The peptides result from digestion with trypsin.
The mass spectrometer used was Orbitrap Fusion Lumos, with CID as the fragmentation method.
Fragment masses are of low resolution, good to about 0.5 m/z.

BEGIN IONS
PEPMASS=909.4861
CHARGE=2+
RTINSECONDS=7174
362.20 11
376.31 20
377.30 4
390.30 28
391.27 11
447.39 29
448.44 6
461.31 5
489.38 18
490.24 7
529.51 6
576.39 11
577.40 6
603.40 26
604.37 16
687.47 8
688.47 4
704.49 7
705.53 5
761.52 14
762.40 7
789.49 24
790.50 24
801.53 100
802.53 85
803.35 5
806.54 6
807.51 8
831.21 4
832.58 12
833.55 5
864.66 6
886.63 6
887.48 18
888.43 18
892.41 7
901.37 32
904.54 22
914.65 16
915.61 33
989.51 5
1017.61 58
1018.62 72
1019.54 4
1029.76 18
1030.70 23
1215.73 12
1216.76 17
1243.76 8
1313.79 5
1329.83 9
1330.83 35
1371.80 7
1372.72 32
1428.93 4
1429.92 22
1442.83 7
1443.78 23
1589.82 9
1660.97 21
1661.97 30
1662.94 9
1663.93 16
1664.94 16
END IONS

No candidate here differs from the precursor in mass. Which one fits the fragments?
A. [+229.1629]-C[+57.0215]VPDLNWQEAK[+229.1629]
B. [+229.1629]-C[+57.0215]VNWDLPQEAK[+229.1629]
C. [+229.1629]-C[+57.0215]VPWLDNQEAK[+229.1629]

B
Matches among the b and y ions: 10 for A, 18 for B and 10 for C.

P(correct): 99%
Marked peaks: 362.20 [a1] | 376.31 [y1] | 377.30 [y1 M+1] | 390.30 [b1] | 447.39 [y2] | 448.44 [y2 M+1] | 461.31 [a2] | 489.38 [b2] | 490.24 [b2 M+1] | 576.39 [y3] | 603.40 [b3] | 687.47 [y4-NH3] | 688.47 [y4-NH3 M+1] | 704.49 [y4] | 761.52 [a4] | 789.49 [b4] | 801.53 [y5] | 886.63 [b5-H2O] | 887.48 [b5-NH3] | 901.37 [p-NH3 2+] | 904.54 [b5] | 914.65 [y6] | 989.51 [a6] | 1017.61 [b6] | 1029.76 [y7] | 1215.73 [y8] | 1329.83 [y9] | 1371.80 [b9] | 1428.93 [y10] | 1442.83 [b10]